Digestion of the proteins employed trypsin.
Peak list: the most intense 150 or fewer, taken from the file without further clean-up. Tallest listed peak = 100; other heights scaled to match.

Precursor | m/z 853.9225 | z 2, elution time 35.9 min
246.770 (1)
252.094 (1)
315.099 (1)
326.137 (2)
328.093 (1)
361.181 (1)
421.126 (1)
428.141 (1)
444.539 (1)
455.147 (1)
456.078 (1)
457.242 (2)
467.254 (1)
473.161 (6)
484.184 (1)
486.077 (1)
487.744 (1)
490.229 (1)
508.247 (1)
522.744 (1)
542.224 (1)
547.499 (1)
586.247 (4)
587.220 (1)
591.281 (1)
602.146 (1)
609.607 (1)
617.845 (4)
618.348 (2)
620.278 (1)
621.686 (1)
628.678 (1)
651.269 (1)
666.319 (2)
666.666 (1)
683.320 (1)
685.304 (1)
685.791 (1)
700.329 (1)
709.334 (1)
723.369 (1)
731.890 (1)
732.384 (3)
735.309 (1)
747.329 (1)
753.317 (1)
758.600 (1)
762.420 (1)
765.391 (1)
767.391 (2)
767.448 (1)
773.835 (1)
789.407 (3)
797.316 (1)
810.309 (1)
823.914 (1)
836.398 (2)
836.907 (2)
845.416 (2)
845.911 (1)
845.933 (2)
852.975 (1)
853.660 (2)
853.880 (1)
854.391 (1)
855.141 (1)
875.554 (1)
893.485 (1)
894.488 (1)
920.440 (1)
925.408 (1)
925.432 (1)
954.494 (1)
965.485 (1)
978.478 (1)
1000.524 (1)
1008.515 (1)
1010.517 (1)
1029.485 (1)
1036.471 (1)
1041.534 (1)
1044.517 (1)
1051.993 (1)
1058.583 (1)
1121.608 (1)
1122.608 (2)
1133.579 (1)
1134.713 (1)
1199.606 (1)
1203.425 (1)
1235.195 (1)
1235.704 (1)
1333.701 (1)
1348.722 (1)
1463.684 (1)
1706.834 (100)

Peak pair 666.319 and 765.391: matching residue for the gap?
The gap equals 99.072 and corresponds to valine (V), which has a residue mass of 99.068.

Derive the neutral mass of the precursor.
The value is 1705.830 Da, the product of (m/z − 1.00728) and 2.

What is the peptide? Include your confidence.
[+42.0106]-SDNNLLDKVSAFGER
How sure: 99%

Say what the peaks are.
361.181 = y3, 455.147 = b4-18, 473.161 = b4, 508.247 = y4, 586.247 = b5, 617.845 = y11^2, 618.348 = y11^2 M+1, 666.319 = y6, 723.369 = y13-17^2, 731.890 = y13^2, 765.391 = y7, 789.407 = y14^2, 845.416 = precursor-17^2, 845.911 = precursor-17^2 M+1, 893.485 = y8, 894.488 = y8 M+1, 925.432 = b8-17, 1008.515 = y9, 1041.534 = b9, 1121.608 = y10, 1199.606 = b11, 1348.722 = y12, 1706.834 = precursor

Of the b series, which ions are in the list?
b4, b5, b9 and b11.

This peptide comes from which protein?
TOM1-like protein 2 (LOC104236042, A0A1U7XEV1, Nicotiana sylvestris), residues 2 to 16 (shared; other genes: 1).

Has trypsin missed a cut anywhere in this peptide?
The number of missed sites is 1: after K8.